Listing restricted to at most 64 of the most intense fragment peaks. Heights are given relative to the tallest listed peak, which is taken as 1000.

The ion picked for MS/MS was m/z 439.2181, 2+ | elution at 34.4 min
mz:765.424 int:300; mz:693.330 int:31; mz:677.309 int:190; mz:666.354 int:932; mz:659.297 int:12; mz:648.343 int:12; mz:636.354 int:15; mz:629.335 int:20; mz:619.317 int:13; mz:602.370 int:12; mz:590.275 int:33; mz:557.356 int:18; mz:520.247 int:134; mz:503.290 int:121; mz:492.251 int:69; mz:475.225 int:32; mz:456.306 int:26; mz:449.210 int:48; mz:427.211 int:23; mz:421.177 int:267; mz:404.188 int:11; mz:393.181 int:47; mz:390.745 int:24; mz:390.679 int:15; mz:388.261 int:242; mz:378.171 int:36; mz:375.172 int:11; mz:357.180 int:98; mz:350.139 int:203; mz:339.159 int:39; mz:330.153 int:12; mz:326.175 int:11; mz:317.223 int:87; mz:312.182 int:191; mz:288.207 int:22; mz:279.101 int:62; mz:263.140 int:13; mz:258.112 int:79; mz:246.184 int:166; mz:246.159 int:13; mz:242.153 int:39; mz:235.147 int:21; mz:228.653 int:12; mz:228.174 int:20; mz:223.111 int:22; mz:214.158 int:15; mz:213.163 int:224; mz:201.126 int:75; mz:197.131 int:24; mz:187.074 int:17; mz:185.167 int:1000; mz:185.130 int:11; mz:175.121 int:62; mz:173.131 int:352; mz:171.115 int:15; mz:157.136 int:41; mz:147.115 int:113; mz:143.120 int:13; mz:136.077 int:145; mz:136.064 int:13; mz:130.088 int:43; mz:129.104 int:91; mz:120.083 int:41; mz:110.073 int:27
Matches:
1. SLSYDHR (75%)
2. another sequence or form (25%)
Ions assigned:
mz:765.424 int:300 ?; mz:693.330 int:31 ?; mz:677.309 int:190 y5; mz:666.354 int:932 ?; mz:659.297 int:12 y5-H2O; mz:648.343 int:12 ?; mz:636.354 int:15 ?; mz:629.335 int:20 ?; mz:619.317 int:13 ?; mz:602.370 int:12 ?; mz:590.275 int:33 y4; mz:557.356 int:18 ?; mz:520.247 int:134 ?; mz:503.290 int:121 ?; mz:492.251 int:69 ?; mz:475.225 int:32 ?; mz:456.306 int:26 ?; mz:449.210 int:48 ?; mz:427.211 int:23 y3; mz:421.177 int:267 ?; mz:404.188 int:11 ?; mz:393.181 int:47 ?; mz:390.745 int:24 ?; mz:390.679 int:15 ?; mz:388.261 int:242 ?; mz:378.171 int:36 ?; mz:375.172 int:11 ?; mz:357.180 int:98 ?; mz:350.139 int:203 ?; mz:339.159 int:39 y5^2; mz:330.153 int:12 y5-H2O^2; mz:326.175 int:11 ?; mz:317.223 int:87 ?; mz:312.182 int:191 y2; mz:288.207 int:22 ?; mz:279.101 int:62 ?; mz:263.140 int:13 ?; mz:258.112 int:79 ?; mz:246.184 int:166 ?; mz:246.159 int:13 ?; mz:242.153 int:39 ?; mz:235.147 int:21 ?; mz:228.653 int:12 ?; mz:228.174 int:20 ?; mz:223.111 int:22 ?; mz:214.158 int:15 ?; mz:213.163 int:224 ?; mz:201.126 int:75 b2; mz:197.131 int:24 ?; mz:187.074 int:17 ?; mz:185.167 int:1000 ?; mz:185.130 int:11 ?; mz:175.121 int:62 y1; mz:173.131 int:352 a2; mz:171.115 int:15 ?; mz:157.136 int:41 ?; mz:147.115 int:113 ?; mz:143.120 int:13 ?; mz:136.077 int:145 imm(Y); mz:136.064 int:13 ?; mz:130.088 int:43 ?; mz:129.104 int:91 ?; mz:120.083 int:41 ?; mz:110.073 int:27 imm(H)

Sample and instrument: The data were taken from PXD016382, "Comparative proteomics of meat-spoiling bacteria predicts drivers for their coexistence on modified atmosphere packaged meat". Experimental condition: material: bacterial cells; medium: meat simulation medium; time: exponential growth phase. For digestion, trypsin was used. Instrument used: Q Exactive HF-X. Fragmentation used: HCD.